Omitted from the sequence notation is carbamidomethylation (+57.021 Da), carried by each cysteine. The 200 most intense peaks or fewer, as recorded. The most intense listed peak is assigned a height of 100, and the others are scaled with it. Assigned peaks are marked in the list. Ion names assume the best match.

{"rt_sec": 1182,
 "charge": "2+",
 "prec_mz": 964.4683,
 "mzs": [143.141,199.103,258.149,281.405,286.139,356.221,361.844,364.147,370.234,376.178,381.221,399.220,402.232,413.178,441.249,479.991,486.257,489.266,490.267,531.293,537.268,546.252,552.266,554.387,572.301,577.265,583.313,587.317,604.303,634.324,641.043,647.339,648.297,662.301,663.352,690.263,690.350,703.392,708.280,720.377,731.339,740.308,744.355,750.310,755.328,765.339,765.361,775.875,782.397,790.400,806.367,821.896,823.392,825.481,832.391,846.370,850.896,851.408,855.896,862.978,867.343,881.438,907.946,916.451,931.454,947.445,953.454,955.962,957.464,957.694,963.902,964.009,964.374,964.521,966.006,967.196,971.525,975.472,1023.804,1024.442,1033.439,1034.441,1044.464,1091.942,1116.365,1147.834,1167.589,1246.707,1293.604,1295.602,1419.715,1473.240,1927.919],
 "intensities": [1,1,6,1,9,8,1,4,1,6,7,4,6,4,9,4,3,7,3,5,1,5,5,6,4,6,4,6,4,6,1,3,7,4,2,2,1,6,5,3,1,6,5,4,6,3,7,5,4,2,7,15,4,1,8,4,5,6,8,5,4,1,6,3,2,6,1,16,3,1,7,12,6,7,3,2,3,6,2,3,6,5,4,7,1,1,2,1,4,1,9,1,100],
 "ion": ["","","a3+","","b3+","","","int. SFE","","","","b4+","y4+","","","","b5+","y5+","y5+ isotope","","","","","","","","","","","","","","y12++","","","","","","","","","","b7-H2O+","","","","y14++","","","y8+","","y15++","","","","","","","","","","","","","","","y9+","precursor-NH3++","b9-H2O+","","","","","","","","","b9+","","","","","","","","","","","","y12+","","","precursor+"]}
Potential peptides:
  EVGISFENVYSDVSPTGK (strong, 90%)
Modifications: none
Precursor error: +0.5 ppm
Matched intensity: 41%
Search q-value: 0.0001
Taxon: Saccharomyces cerevisiae

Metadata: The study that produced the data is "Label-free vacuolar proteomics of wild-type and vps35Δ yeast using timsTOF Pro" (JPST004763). Sampled organism(s): Saccharomyces cerevisiae. The protein sample was treated with trypsin for digestion. Measurements were performed with timsTOF Pro as the instrument.